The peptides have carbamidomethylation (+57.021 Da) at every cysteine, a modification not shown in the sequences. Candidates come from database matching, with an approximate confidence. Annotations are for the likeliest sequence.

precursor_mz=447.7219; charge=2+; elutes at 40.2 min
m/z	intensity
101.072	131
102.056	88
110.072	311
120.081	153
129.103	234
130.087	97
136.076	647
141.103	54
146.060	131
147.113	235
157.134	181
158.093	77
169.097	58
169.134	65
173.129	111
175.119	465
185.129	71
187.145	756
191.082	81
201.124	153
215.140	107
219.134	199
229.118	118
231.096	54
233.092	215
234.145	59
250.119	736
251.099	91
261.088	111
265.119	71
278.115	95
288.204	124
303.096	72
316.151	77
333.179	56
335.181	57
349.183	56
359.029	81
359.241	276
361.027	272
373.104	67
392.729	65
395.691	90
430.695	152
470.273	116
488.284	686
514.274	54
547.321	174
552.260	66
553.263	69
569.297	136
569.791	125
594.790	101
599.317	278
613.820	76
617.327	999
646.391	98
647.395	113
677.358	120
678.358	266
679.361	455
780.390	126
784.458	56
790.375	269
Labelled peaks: 175.119 [y1+], 288.204 [y2+], 359.241 [y3+], 488.284 [y4+], 617.327 [y5+], 780.390 [y6+], 278.115 [b2+], 158.093 [y1-NH3+], 470.273 [y4-H2O+], 599.317 [y5-H2O+], 261.088 [b2-NH3+], 250.119 [a2+], 157.134 [internal-AL-CO], 185.129 [internal-AL], 102.056 [immonium E], 136.076 [immonium Y]
Proposed peptides: {"NYEEALR": 0.99}
Intensity explained: 43%
Bond coverage: 6 of 6
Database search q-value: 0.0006
Source protein: Vacuolar protein sorting-associated protein 4A (VPS4A, Q9UN37)
Residues: 24-30
Species: Homo sapiens
Stretches of unproven order: none

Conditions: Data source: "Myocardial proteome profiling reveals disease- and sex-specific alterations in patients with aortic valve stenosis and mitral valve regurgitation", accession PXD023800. In terms of species, the sample is from Homo sapiens. The sample: run type: pooled QC; method: Q Exactive HF-X, label-free data-dependent acquisition, unfractionated. Digestion was done with trypsin. Fragmentation method: HCD.